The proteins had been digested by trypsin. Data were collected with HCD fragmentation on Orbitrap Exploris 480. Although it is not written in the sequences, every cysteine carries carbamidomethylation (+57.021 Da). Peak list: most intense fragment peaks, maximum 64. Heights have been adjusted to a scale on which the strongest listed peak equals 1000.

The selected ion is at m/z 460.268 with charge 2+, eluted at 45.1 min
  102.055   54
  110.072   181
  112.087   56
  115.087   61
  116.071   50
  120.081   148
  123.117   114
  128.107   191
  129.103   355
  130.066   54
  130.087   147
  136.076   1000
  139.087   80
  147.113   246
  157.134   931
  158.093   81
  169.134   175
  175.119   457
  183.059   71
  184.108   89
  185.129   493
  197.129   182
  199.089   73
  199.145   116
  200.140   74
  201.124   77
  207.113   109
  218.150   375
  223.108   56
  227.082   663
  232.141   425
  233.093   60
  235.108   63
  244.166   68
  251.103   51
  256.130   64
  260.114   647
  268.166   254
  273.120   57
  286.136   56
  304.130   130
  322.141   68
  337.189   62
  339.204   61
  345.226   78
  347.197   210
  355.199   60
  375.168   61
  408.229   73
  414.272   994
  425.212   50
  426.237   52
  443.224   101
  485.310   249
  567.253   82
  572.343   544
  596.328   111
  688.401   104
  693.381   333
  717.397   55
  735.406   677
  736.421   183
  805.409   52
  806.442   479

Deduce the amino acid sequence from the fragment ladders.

The precursor, m/z 460.268 with charge state 2+, has neutral mass 918.521 Da.

y ladder (C-terminus first), start = water + proton (19.018):
y1 147.113: +128.095 = K
y2 218.150: +71.037 = A
y4 414.272: +196.122 = tentatively P + V, order unknown
y5 485.310: +71.038 = A
y6 572.343: +87.033 = S
y7 735.406: +163.063 = Y
y8 806.442: +71.036 = A
From the end of the y ladder to the whole peptide (MH+): 113.09 = L/I

So far the sequence reads LAYSA{196.122}AK, with masses in place of the unread parts. Leu and Ile weigh the same, so both are written L.

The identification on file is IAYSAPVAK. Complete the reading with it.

PV accounts for the 196.122 gap (calc. 196.121).
Its calculated mass is 918.517 Da, and the precursor gives 918.521.

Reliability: 0.99
Interpreted peaks: {"147.113": "y1+ +K", "218.150": "y2+ +A", "414.272": "y4+ +PV", "485.310": "y5+ +A", "572.343": "y6+ +S", "735.406": "y7+ +Y", "806.442": "y8+ +A", "185.129": "b2+ +IA", "129.103": "y1-H2O+", "130.087": "y1-NH3+", "200.140": "y2-H2O+", "201.124": "y2-NH3+", "717.397": "y7-H2O+", "157.134": "a2+", "169.134": "int(PV-CO)", "197.129": "int(PV)", "207.113": "int(AY-CO)", "223.108": "int(YS-CO)", "233.093": "int(YS-H2O)", "235.108": "int(AY)", "251.103": "int(YS)", "256.130": "int(SAP)", "268.166": "int(APV)", "304.130": "int(AYS-H2O)", "322.141": "int(AYS)", "339.204": "int(APVA)", "355.199": "int(SAPV)", "136.076": "Y immonium"}